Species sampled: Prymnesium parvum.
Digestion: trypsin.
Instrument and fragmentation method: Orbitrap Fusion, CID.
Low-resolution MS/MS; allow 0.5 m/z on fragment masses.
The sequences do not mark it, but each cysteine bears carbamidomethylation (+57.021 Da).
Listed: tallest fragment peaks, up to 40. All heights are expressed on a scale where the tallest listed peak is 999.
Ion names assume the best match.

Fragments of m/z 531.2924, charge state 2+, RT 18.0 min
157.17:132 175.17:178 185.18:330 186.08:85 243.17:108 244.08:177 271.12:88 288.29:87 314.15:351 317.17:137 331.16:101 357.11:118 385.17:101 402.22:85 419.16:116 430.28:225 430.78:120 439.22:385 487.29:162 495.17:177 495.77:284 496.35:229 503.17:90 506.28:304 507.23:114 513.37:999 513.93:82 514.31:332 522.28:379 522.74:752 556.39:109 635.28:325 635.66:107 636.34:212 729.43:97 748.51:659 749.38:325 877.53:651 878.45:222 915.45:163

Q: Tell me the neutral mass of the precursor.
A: The m/z less the proton mass (1.00728), all multiplied by 2, is 1060.570 Da.

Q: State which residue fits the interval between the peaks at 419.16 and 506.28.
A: Spacing 87.12 -> serine (S), residue mass 87.03.

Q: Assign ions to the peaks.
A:
mz,ion
157.17,a2
185.18,b2
314.15,b3
402.22,y4-NH3
419.16,y4
439.22,y8²⁺
495.77,y9²⁺
506.28,y5
507.23,y5 13C
522.74,precursor-H2O²⁺
556.39,b5
635.28,y6
748.51,y7
749.38,y7 13C
877.53,y8
878.45,y8 13C
915.45,b9

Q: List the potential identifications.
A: ALELESSGKK (99%)